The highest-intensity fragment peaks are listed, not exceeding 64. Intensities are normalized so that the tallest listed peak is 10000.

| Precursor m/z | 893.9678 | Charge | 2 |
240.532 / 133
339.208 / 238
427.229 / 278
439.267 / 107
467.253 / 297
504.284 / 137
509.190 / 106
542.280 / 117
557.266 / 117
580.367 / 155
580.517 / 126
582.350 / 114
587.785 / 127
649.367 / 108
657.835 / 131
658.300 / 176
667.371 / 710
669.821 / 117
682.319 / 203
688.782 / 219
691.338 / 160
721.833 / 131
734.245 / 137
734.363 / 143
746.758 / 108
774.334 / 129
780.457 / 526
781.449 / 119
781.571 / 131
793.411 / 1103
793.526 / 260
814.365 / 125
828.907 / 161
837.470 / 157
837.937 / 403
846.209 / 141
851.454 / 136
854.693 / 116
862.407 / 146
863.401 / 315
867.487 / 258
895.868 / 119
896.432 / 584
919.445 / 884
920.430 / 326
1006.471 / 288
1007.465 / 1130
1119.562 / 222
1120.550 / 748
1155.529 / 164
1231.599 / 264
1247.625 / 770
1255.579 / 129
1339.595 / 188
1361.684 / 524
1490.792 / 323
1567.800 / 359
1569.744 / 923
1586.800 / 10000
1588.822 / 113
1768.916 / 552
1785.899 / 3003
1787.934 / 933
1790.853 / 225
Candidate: ISPQIQLSGQTEQTQK with an M+1 precursor
Chance of being right: 0.90
Competing matches: n/a
Species: Homo sapiens
What each peak is: 504.284 [y4]; 734.363 [y6]; 919.445 [y8]; 1006.471 [y9]; 1119.562 [y10]; 1247.625 [y11]; 793.411 [y14++]; 667.371 [b6]; 780.457 [b7]; 867.487 [b8]; 1567.800 [y14-H2O]; 649.367 [b6-H2O]

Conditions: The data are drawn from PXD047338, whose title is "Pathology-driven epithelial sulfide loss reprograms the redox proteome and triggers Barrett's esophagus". This one is from Homo sapiens. Experimental condition: material: esophageal biopsy. The sample was digested using trypsin. The data come from timsTOF Pro 2.